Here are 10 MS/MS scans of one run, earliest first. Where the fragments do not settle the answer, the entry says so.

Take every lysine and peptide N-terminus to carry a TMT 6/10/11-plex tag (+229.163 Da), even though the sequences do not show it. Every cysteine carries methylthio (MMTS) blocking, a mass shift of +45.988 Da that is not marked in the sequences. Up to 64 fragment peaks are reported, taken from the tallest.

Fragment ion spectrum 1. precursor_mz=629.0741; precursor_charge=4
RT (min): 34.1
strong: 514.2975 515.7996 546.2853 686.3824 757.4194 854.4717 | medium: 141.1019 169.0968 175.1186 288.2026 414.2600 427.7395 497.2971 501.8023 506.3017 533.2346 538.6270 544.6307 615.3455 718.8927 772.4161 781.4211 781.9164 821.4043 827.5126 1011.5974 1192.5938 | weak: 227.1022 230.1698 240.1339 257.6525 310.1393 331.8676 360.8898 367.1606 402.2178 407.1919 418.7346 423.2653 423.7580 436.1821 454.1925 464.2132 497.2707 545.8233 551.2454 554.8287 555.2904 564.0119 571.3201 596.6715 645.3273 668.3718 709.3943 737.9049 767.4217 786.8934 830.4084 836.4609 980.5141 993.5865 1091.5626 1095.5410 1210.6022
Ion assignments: {"141.1019": "PA-CO internal", "169.0968": "PA internal", "175.1186": "y1", "227.1022": "PE internal", "230.1698": "whole tag", "240.1339": "PAA internal", "257.6525": "y4^2", "288.2026": "y2", "310.1393": "PPD internal", "367.1606": "PPDG internal", "407.1919": "PPPD internal", "414.2600": "b4-H3PO4^2", "418.7346": "y8-H2O^2", "427.7395": "y8^2", "454.1925": "PPDGS internal", "464.2132": "PPPDG internal", "497.2707": "y4-NH3", "506.3017": "b6-H3PO4^2", "514.2975": "y4", "546.2853": "b6-H2O^2", "551.2454": "PPPDGS internal", "554.8287": "b7-H3PO4^2", "555.2904": "b6^2", "615.3455": "y5", "645.3273": "y13-H2O^2", "668.3718": "y6-H2O", "686.3824": "y6", "709.3943": "b10-H3PO4^2", "737.9049": "b11-H3PO4^2", "757.4194": "y7", "781.4211": "b12-H3PO4^2", "781.9164": "b12-H3PO4^2+i", "786.8934": "b11^2", "821.4043": "b12-H2O^2", "827.5126": "b4-H3PO4", "830.4084": "b12^2", "836.4609": "y8-H2O", "854.4717": "y8", "980.5141": "y10-H2O", "1011.5974": "b6-H3PO4", "1091.5626": "b6-H2O", "1095.5410": "y11-H2O", "1192.5938": "y12-H2O", "1210.6022": "y12"}
Interpretation: GNKS(ph)PSPPPDGSPAATPEIR [probable, 95%]; GNKSPS(ph)PPPDGSPAATPEIR [outside chance, 5%]
Positional isomers that this scan does not fully resolve.

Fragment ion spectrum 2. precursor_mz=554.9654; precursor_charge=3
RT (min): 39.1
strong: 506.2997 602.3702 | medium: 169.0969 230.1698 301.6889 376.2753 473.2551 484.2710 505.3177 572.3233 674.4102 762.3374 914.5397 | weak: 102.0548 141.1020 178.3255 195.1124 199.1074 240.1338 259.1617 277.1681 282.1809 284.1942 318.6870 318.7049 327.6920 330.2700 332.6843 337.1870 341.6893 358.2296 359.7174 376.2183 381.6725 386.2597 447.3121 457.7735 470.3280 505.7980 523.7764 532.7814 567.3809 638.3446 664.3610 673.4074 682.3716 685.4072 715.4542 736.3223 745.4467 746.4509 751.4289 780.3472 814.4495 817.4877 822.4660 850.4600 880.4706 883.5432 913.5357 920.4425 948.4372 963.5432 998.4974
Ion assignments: {"102.0548": "immonium E", "141.1020": "PA-CO internal", "169.0969": "PA internal", "199.1074": "PT internal", "230.1698": "whole tag", "282.1809": "PAL internal", "301.6889": "y3^2", "358.2296": "b1", "376.2753": "y1", "484.2710": "b3-H3PO4", "505.3177": "y2", "602.3702": "y3", "682.3716": "b5-H3PO4", "715.4542": "y4", "762.3374": "b5-H2O", "780.3472": "b5", "850.4600": "b7-H3PO4", "883.5432": "y6", "920.4425": "a7", "948.4372": "b7", "963.5432": "b8-H3PO4"}
Interpretation: QGS(ph)PTPALPEK [secure, 98%]

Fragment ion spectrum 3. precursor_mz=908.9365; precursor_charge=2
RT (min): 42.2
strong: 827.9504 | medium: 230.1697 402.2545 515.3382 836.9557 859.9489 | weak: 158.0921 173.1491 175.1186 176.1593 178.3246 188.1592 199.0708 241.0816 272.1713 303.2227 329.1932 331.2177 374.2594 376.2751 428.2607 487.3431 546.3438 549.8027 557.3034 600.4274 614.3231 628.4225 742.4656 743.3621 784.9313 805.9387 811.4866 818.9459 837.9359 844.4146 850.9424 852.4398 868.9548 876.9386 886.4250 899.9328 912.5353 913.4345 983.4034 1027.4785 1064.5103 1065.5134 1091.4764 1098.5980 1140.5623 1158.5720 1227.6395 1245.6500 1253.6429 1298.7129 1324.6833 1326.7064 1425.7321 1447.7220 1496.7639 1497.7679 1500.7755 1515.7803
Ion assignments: {"158.0921": "y1-NH3", "175.1186": "y1", "230.1697": "whole tag", "303.2227": "a1", "329.1932": "y3-CH4SO", "331.2177": "b1", "374.2594": "a2", "402.2545": "b2", "428.2607": "y4-CH4SO", "487.3431": "a3", "515.3382": "b3", "557.3034": "y5-CH4SO", "600.4274": "a4", "628.4225": "b4", "742.4656": "b5", "743.3621": "y7-CH4SO", "811.4866": "b6-H3PO4", "844.4146": "y8-CH4SO", "859.9489": "p-H3PO4^2", "876.9386": "p-CH4SO^2", "899.9328": "p-H2O^2", "912.5353": "b7-H3PO4", "1091.4764": "y10-H3PO4", "1098.5980": "b9-H3PO4", "1227.6395": "b10-H3PO4", "1326.7064": "b11-H3PO4"}
Interpretation: TALINS(ph)TGEEVAM(ox)R [probable, 85%]; TALINST(ph)GEEVAM(ox)R [outside chance, 15%]
Positional isomers that this scan does not fully resolve.

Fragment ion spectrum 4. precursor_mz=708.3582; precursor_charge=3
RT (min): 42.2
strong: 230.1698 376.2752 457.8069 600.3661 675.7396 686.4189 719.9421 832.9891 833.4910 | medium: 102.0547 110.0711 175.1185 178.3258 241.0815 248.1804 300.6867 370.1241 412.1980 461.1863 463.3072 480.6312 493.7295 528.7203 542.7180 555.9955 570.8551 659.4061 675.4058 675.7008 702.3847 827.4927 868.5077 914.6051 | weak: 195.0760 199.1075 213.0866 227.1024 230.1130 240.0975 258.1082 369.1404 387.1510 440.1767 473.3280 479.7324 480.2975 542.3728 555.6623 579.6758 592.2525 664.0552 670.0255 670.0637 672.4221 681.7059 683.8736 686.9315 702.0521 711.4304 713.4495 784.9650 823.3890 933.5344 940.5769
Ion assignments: {"110.0711": "immonium H", "230.1698": "whole tag", "300.6867": "y3^2", "376.2752": "y1", "412.1980": "b6-H3PO4^2", "461.1863": "b6^2", "463.3072": "y2", "493.7295": "b7-H3PO4^2", "542.7180": "b7^2", "592.2525": "b8^2", "600.3661": "y3", "675.7008": "p-H3PO4^3", "713.4495": "y4", "823.3890": "b6-H3PO4", "827.4927": "y5", "940.5769": "y6"}
Interpretation: GHS(ph)QSDYVLNIHSK [favoured, 80%]; GHSQS(ph)DYVLNIHSK [outside chance, 20%]
Positional isomers that this scan does not fully resolve.

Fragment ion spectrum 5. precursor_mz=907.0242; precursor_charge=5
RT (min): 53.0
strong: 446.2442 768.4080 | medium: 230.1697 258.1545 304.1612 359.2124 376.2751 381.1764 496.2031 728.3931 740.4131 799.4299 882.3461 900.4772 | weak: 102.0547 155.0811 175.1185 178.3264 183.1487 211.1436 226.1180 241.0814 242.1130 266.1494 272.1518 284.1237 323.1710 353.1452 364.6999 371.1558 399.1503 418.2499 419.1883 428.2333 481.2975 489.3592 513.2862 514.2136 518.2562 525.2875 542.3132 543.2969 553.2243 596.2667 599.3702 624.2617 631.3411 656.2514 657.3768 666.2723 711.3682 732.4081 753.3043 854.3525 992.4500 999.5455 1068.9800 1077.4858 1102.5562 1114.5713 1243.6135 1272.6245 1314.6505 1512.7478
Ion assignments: {"102.0547": "immonium E", "155.0811": "PG internal", "175.1185": "y1", "183.1487": "PL-CO internal", "211.1436": "PL internal", "226.1180": "PQ internal", "230.1697": "whole tag", "242.1130": "PGS internal", "266.1494": "PPA internal", "284.1237": "PAD internal", "304.1612": "y2", "323.1710": "PPQ internal", "359.2124": "b1", "364.6999": "y6^2", "371.1558": "EPGS internal", "381.1764": "PPAD internal", "399.1503": "PADD internal", "418.2499": "a2", "419.1883": "y3", "428.2333": "b2-H2O", "446.2442": "b2", "496.2031": "PPADD internal", "514.2136": "PTAED internal", "518.2562": "y4", "525.2875": "b3-H2O", "543.2969": "b3", "553.2243": "PPADDG internal", "631.3411": "y5", "711.3682": "y6-NH3", "728.3931": "y6", "740.4131": "a5", "768.4080": "b5", "799.4299": "y7", "900.4772": "y8", "999.5455": "y9", "1114.5713": "y10", "1243.6135": "y11", "1314.6505": "y12", "1512.7478": "y14"}
Interpretation: ESPPQPPADDGAEEPGSETSDAKST(ph)PTAEDVTAPLVDER [uncertain, 40%]; ESPPQPPADDGAEEPGSETSDAKS(ph)TPTAEDVTAPLVDER [outside chance, 15%]; ESPPQPPADDGAEEPGSETS(ph)DAKSTPTAEDVTAPLVDER [outside chance, 10%]; ESPPQPPADDGAEEPGS(ph)ETSDAKSTPTAEDVTAPLVDER [outside chance, 10%]
Positional isomers that this scan does not fully resolve.

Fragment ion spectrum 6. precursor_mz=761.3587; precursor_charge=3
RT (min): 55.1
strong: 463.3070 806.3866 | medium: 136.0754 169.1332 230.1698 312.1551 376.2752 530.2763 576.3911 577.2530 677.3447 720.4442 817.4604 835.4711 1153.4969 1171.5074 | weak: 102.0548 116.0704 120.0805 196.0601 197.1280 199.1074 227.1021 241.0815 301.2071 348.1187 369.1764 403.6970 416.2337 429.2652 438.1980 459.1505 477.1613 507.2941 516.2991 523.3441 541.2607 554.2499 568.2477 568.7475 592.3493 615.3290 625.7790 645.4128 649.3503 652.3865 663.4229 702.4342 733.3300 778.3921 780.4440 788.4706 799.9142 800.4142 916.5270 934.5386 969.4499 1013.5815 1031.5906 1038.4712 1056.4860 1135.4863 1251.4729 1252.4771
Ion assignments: {"102.0548": "immonium E", "120.0805": "immonium F", "136.0754": "immonium Y", "169.1332": "PV-CO internal", "197.1280": "PV internal", "230.1698": "whole tag", "301.2071": "b1", "312.1551": "DPV internal", "369.1764": "PVDG internal", "376.2752": "y1", "416.2337": "b2", "463.3070": "y2", "507.2941": "y8-H2O^2", "516.2991": "y8^2", "530.2763": "b3", "576.3911": "y3", "645.4128": "y4-H2O", "649.3503": "a4", "663.4229": "y4", "677.3447": "b4", "702.4342": "y5-H2O", "720.4442": "y5", "778.3921": "a5", "806.3866": "b5", "817.4604": "y6-H2O", "835.4711": "y6", "916.5270": "y7-H2O", "934.5386": "y7", "969.4499": "b6", "1013.5815": "y8-H2O", "1031.5906": "y8", "1038.4712": "b7-H3PO4", "1153.4969": "b8-H3PO4", "1251.4729": "b8", "1252.4771": "b8+i"}
Interpretation: ADNFEYS(ph)DPVDGSISK [secure, 99%]

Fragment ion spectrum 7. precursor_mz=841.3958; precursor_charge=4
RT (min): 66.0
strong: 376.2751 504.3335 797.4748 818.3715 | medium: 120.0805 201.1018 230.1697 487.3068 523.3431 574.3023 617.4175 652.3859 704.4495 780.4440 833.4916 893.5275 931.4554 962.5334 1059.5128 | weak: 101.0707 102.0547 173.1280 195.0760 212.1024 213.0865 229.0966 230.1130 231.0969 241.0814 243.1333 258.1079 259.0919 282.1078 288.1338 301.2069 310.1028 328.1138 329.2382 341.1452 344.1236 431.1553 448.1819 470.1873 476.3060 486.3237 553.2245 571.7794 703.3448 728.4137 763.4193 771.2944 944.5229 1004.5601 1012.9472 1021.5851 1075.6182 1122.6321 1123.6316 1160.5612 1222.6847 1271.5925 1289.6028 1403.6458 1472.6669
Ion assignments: {"101.0707": "immonium Q", "102.0547": "immonium E", "120.0805": "immonium F", "212.1024": "QT-H2O internal", "213.0865": "PD internal", "230.1130": "QT internal", "230.1697": "whole tag", "231.0969": "TE internal", "241.0814": "EE-H2O internal", "243.1333": "LE internal", "258.1079": "QE internal", "259.0919": "EE internal", "301.2069": "b1", "341.1452": "PDQ internal", "376.2751": "y1", "470.1873": "PDQE internal", "486.3237": "y2-H2O", "487.3068": "y2-NH3", "504.3335": "y2", "574.3023": "b4", "617.4175": "y3", "703.3448": "b5", "704.4495": "y4", "818.3715": "b6", "833.4916": "y5", "931.4554": "b7", "944.5229": "y6-H2O", "962.5334": "y6", "1059.5128": "b8", "1075.6182": "y7", "1160.5612": "b9", "1222.6847": "y8", "1271.5925": "b10-H2O", "1289.6028": "b10", "1403.6458": "b11", "1472.6669": "b12-H3PO4"}
Interpretation: ATGDEDLQTENS(ph)PDQETFLEESLQK [probable, 95%]; ATGDEDLQTENSPDQET(ph)FLEESLQK [outside chance, 5%]
Positional isomers that this scan does not fully resolve.

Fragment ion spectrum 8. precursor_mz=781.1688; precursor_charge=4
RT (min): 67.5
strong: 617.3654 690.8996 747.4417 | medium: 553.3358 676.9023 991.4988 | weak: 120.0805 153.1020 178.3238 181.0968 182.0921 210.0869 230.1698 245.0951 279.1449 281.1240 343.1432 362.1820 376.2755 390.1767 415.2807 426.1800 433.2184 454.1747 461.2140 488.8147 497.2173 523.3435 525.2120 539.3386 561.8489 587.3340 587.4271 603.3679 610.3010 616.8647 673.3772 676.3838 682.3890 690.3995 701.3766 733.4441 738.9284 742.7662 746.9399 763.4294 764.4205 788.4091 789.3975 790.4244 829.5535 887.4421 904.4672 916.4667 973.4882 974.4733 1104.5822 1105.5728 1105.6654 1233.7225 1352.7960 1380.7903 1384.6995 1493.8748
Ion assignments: {"120.0805": "immonium F", "230.1698": "whole tag", "376.2755": "y1", "415.2807": "b3^2", "488.8147": "b4^2", "523.3435": "y2", "553.3358": "b5^2", "561.8489": "y8^2", "587.4271": "b1", "829.5535": "b3", "991.4988": "b11-H2O^2", "1105.6654": "b5"}
Interpretation: KIEFEEY(ph)DFFIIVSSGRFK [favoured, 80%]

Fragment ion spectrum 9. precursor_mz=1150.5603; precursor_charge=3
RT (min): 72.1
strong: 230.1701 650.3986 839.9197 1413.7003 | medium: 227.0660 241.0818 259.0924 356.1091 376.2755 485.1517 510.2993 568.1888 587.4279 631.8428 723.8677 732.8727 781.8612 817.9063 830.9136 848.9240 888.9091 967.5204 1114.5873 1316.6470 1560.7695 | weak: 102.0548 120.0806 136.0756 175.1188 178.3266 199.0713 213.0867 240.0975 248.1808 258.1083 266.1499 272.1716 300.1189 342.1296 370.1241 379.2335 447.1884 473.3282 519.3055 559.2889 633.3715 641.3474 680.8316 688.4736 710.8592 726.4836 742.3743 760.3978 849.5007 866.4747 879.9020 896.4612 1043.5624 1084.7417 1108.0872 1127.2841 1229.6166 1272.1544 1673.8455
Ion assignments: {"102.0548": "immonium E", "120.0806": "immonium F", "175.1188": "y1", "230.1701": "whole tag", "266.1499": "PPA internal", "272.1716": "y2", "300.1189": "PSD internal", "379.2335": "PPAL internal", "447.1884": "FPSD internal", "510.2993": "b5-H3PO4^2", "559.2889": "b5^2", "587.4279": "b1", "631.8428": "b7-H3PO4^2", "633.3715": "y6-NH3", "650.3986": "y6", "680.8316": "b7^2", "688.4736": "b2", "732.8727": "b9-H3PO4^2", "781.8612": "b9^2", "839.9197": "b11-H3PO4^2", "866.4747": "y8", "879.9020": "b11-H2O^2", "888.9091": "b11^2", "896.4612": "b12-H3PO4^2", "967.5204": "y9", "1114.5873": "y10", "1229.6166": "y11", "1316.6470": "y12", "1413.7003": "y13", "1560.7695": "y14", "1673.8455": "y15"}
Interpretation: KTS(ph)FDQDSDVDIFPSDFTSEPPALPR [probable, 95%]

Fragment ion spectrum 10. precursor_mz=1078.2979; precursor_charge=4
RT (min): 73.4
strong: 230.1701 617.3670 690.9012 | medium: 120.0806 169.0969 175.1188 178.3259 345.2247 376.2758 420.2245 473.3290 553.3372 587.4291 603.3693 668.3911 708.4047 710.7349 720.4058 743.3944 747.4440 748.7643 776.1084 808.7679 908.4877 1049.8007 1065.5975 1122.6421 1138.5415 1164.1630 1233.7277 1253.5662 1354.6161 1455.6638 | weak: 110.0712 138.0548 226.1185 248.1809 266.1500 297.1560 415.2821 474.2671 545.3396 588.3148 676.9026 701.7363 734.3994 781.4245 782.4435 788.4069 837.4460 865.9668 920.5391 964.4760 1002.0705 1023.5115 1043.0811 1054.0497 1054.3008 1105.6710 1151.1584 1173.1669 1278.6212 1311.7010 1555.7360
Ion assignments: {"120.0806": "immonium F", "175.1188": "y1", "230.1701": "whole tag", "345.2247": "y3", "545.3396": "y5", "587.4291": "b1", "708.4047": "y6", "743.3944": "b12^3", "837.4460": "y7", "908.4877": "y8", "1023.5115": "y9", "1065.5975": "b12-H3PO4^2", "1138.5415": "y10", "1253.5662": "y11", "1311.7010": "b7-H3PO4", "1354.6161": "y12", "1455.6638": "y13"}
Interpretation: KYT(ph)FESDKGLYQLTINSVTTDDDAEYTVVAR [uncertain, 50%]; KYTFES(ph)DKGLYQLTINSVTTDDDAEYTVVAR [outside chance, 35%]
Positional isomers that this scan does not fully resolve.

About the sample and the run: The sample material stems from Mus musculus. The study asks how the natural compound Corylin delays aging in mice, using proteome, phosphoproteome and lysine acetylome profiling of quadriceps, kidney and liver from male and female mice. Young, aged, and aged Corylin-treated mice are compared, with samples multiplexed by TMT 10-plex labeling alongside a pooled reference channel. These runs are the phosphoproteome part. Recorded for this sample: strain: C57BL/6J; material: quadriceps muscle; extract: TiO2 phosphopeptide enrichment (acetyl-lysine flow-through); sex: female; mixed groups: young, aged, aged + Corylin, pooled reference. The proteins underwent trypsin digestion. Acquired on Orbitrap Fusion Lumos.